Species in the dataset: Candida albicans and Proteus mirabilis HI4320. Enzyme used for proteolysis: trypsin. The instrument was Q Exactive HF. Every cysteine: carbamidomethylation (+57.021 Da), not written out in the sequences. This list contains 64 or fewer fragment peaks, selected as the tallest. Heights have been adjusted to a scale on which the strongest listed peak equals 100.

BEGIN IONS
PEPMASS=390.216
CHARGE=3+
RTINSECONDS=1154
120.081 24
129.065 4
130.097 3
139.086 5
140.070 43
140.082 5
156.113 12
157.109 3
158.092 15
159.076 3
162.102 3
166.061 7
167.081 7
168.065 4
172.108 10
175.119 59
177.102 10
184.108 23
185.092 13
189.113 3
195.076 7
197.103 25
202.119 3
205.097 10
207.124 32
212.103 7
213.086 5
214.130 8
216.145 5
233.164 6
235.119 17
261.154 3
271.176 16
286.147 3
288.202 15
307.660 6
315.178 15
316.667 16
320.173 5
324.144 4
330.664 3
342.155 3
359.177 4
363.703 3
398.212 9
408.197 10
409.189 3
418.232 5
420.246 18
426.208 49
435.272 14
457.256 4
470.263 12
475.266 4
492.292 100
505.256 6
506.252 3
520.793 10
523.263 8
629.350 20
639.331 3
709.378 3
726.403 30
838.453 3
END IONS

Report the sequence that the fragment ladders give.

The precursor m/z of 390.216 at charge 3+ translates to a neutral mass of 1167.626 Da.

The y series is read from the C-terminus and starts from water plus a proton (19.018):
y1 175.119: +156.101 = R
y2 288.202: +113.083 = L/I
y3 435.272: +147.070 = F
y4 492.292: +57.020 = G
y5 629.350: +137.058 = H
y6 726.403: +97.053 = P
Remainder from the last y ion to MH+: 442.23 = an open gap

What the steps support is <gap 442.23>PHGFLR; they leave the rest open. L is written for L/I.

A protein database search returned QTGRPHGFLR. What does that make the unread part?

442.23: QTGR, 442.229 by calculation
Peptide mass: 1167.626 Da (calculated).

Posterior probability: 99%
Ion assignments: y1 = 175.119 | y2 = 288.202 | y3 = 435.272 | y4 = 492.292 | y5 = 629.350 | y5^2+ = 315.178 | y6 = 726.403 | y6^2+ = 363.703 | y8^2+ = 470.263 | y9^2+ = 520.793 | y1-18 = 157.109 | y1-17 = 158.092 | y2-17 = 271.176 | y4-17 = 475.266 | y6-17 = 709.378 | b2-18 = 212.103 | b2-17 = 213.086 | b4-17 = 426.208 | b5-17 = 523.263 | b6-17^2+ = 330.664 | b7-17^2+ = 359.177 | a2 = 202.119 | internal-TG = 159.076 | internal-GF-28 = 177.102 | internal-GF = 205.097 | internal-PH-28 = 207.124 | internal-GR = 214.130 | internal-PH = 235.119 | internal-HGF = 342.155 | immonium F = 120.081